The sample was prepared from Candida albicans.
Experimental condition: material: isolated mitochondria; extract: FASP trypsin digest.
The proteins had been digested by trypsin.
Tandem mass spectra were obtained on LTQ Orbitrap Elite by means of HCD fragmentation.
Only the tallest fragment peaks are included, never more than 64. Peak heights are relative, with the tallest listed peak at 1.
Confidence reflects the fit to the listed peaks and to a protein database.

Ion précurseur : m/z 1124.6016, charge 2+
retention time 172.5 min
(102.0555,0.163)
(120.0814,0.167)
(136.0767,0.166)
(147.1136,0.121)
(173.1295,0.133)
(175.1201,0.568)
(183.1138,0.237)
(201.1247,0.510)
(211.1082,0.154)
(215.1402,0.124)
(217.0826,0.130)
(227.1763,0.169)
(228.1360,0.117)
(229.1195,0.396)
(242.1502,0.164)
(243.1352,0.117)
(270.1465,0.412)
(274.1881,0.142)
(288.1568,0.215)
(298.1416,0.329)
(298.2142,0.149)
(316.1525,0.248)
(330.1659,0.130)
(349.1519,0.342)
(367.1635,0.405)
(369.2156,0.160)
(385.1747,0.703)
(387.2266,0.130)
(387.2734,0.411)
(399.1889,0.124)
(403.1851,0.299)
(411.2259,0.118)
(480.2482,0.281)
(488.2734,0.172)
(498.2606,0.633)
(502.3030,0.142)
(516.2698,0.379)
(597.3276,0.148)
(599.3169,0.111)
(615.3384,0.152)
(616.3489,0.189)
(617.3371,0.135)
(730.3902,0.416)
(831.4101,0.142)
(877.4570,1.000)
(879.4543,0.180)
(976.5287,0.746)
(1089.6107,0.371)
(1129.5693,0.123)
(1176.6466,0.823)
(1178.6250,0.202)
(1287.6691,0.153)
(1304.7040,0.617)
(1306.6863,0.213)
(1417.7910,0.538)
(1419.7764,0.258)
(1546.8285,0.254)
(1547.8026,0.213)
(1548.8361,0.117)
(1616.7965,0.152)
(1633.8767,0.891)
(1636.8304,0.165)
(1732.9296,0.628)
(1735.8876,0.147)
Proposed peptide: EVSSIVSELQSLVFNNDLVR
Posterior probability: 99%
Formula: C98H162N26O34; Precursor error: +6.2 ppm; Matched intensity: 74%; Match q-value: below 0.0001; Protein match: ferric-chelate reductase (NADPH) (CAALFM_C700430WA, A0A1D8PQM2); Position in protein: 552-571; Precursor neutral mass: 2247.189 Da; Stretches of unproven order: E1-V2
Assigned peaks: a1 at 102.0555, Imm-F at 120.0814, y1 at 175.1201, a2 at 201.1247, b2-H2O at 211.1082, internal EL-CO at 215.1402, internal SE at 217.0826, b2 at 229.1195, internal LQ at 242.1502, internal EL at 243.1352, y2 at 274.1881, a3 at 288.1568, b3-H2O at 298.1416, b3 at 316.1525, internal SEL at 330.1659, b4-H2O at 385.1747, internal VSSI at 387.2266, y3 at 387.2734, b4 at 403.1851, a5 at 488.2734, b5-H2O at 498.2606, y4 at 502.3030, b5 at 516.2698, b6-H2O at 597.3276, y5-NH3 at 599.3169, b6 at 615.3384, y5 at 616.3489, y6 at 730.3902, b8 at 831.4101, y7 at 877.4570, y8 at 976.5287, y9 at 1089.6107, y10 at 1176.6466, y11-NH3 at 1287.6691, y11 at 1304.7040, y12 at 1417.7910, y13 at 1546.8285, y14 at 1633.8767, y15 at 1732.9296